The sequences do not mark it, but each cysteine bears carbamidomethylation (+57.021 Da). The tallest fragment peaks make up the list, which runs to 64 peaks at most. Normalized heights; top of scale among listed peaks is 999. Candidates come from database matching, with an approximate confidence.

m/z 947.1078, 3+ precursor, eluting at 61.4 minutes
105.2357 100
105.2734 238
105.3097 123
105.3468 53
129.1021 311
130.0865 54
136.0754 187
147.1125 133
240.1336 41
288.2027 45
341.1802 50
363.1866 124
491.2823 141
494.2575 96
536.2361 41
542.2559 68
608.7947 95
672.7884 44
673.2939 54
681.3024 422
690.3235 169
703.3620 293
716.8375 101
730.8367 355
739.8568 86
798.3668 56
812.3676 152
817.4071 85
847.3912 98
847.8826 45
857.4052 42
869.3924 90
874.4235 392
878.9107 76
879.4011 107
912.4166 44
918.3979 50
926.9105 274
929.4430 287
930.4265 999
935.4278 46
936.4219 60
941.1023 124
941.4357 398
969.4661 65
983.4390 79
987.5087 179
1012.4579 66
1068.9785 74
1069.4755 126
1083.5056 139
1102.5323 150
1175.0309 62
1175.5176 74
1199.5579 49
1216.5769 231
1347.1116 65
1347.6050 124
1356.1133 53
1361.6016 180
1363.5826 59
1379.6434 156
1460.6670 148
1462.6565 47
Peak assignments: y1 (147.1125), y3 (363.1866), y4 (491.2823), y6 (703.3620), y7 (817.4071), y8 (874.4235), y9 (987.5087), y9^2 (494.2575), y10 (1102.5323), y11 (1216.5769), y11^2 (608.7947), y12 (1379.6434), y12^2 (690.3235), y13^2 (739.8568), y15^2 (878.9107), y16^2 (936.4219), y22^2 (1356.1133), b4 (536.2361), b8 (1083.5056), b8^2 (542.2559), b10 (1361.6016), b10^2 (681.3024), b11 (1460.6670), b11^2 (730.8367), b12^2 (812.3676), b13^2 (869.3924), b14^2 (926.9105), b15^2 (983.4390), b17^2 (1068.9785), b19^2 (1175.0309), b22^2 (1347.1116), y1-H2O (129.1021), y1-NH3 (130.0865), y8-NH3 (857.4052), y11-NH3 (1199.5579), y22-NH3^2 (1347.6050), b2-H2O (240.1336), b10-NH3^2 (672.7884), b14-NH3^2 (918.3979), parent-H2O^3 (941.1023), parent-NH3^3 (941.4357), int PDK (341.1802), immonium Y (136.0754), b10-NH3^2 M+1 (673.2939), b17^2 M+1 (1069.4755)
Matches:
  KEYDRIYDYDVYNDLGNPDKSEK 99%
Precursor mass error: +1.1 ppm | Explained intensity: 70% | Backbone bonds with an ion: 15 of 22 | Neutral mass: 2838.302 Da | Residues the ladder does not order: E2-D4, R5-Y7, Y9-D10, P18-D19, S21-E22

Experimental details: Experimental condition: material: tempeh; extract: SDS lysate, S-Trap tryptic peptides. The proteins were cleaved with trypsin. Instrument and fragmentation method: Orbitrap Exploris 480, HCD.